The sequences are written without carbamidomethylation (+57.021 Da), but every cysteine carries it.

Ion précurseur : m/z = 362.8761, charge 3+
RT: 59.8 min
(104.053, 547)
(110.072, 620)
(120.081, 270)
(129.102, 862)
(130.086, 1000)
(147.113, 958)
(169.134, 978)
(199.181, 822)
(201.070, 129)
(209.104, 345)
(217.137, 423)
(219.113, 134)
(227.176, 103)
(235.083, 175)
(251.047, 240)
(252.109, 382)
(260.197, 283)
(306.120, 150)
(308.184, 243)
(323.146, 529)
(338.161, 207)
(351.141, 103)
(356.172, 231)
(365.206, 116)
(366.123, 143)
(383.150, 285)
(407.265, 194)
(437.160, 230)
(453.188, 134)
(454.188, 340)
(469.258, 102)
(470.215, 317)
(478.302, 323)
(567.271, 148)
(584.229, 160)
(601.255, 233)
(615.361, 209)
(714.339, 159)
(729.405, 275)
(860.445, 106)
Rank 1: LLMNHAFIK
Confidence: near certain
Monoisotopic mass: 1085.6056 Da
Precursor mass error: +0.8 ppm
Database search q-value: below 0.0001
From protein: Dual specificity mitogen-activated protein kinase kinase 2 (Map2k2, Q63932)
Residues: 363-371
Taxon: Mus musculus
Order taken from the database: none
Peak labels: imm(M) at 104.053, imm(H) at 110.072, imm(F) at 120.081, y1-H2O at 129.102, y1-NH3 at 130.086, y1 at 147.113, a2 at 199.181, int(HA) at 209.104, int(AF) at 219.113, b2 at 227.176, int(NH) at 252.109, y2 at 260.197, y5(2+) at 308.184, int(NHA) at 323.146, int(HAF) at 356.172, y6(2+) at 365.206, int(MNH) at 383.150, y3 at 407.265, int(MNHA) at 454.188, int(HAFI) at 469.258, int(NHAF) at 470.215, y4 at 478.302, y5 at 615.361, y6 at 729.405, y7 at 860.445

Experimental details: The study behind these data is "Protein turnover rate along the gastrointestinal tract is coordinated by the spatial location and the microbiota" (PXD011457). Source species: Mus musculus. The sample: fraction: SAX fraction pH 11. The proteins had been digested by trypsin. Fragmented by HCD.